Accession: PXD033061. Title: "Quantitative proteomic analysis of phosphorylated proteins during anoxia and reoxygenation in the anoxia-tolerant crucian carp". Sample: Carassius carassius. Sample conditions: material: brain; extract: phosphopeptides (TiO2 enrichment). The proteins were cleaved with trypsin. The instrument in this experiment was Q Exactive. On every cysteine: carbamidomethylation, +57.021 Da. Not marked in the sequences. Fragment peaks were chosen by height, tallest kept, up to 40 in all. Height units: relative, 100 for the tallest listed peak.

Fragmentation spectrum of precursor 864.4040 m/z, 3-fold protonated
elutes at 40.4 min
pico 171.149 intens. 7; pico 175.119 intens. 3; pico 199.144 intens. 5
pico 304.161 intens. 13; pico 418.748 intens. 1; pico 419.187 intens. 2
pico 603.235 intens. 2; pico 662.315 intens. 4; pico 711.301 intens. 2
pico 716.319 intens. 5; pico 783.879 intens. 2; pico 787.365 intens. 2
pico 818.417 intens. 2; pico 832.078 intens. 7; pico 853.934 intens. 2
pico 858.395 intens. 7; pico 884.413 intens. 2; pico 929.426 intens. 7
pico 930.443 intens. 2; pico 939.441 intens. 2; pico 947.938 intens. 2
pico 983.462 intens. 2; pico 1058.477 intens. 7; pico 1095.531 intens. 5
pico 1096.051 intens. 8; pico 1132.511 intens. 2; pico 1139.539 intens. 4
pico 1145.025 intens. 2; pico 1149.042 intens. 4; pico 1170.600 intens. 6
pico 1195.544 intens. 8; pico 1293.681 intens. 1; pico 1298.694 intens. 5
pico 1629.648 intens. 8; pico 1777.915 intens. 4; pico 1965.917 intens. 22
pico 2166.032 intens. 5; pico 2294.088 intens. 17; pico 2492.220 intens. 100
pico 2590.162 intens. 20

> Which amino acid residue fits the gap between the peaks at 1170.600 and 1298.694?
The separation is 128.094, consistent with lysine (K) at residue mass 128.095.

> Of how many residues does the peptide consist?
Number of residues: 23.

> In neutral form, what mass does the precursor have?
Applying (m/z − 1.00728) × 3 yields 2590.190 Da.

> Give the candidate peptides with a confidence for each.
VVESLAQAEKDKHEAAALS[Phospho]DDER [99%]

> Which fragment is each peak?
a2 at 171.149 | y1 at 175.119 | b2 at 199.144 | y2 at 304.161 | y3 at 419.187 | y5-H3PO4 at 603.235 | y12-H3PO4^2+ at 662.315 | y12^2+ at 711.301 | y6-H3PO4 at 716.319 | y14-H3PO4^2+ at 783.879 | y7-H3PO4 at 787.365 | b15^2+ at 818.417 | b16^2+ at 853.934 | parent-H2O^3+ at 858.395 | y9-H3PO4 at 929.426 | y17-H3PO4^2+ at 947.938 | y18-H3PO4^2+ at 983.462 | y10-H3PO4 at 1058.477 | b21-H3PO4^2+ at 1095.531 | y20^2+ at 1132.511 | b11 at 1170.600 | y11-H3PO4 at 1195.544 | b12 at 1298.694 | b17 at 1777.915 | y18-H3PO4 at 1965.917 | y20-H3PO4 at 2166.032

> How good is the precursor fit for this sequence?
m/z (calc) = 864.4043; error = -0.4 ppm.

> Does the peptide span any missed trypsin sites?
Cleavage did not occur after K10 and K12; the total is 2.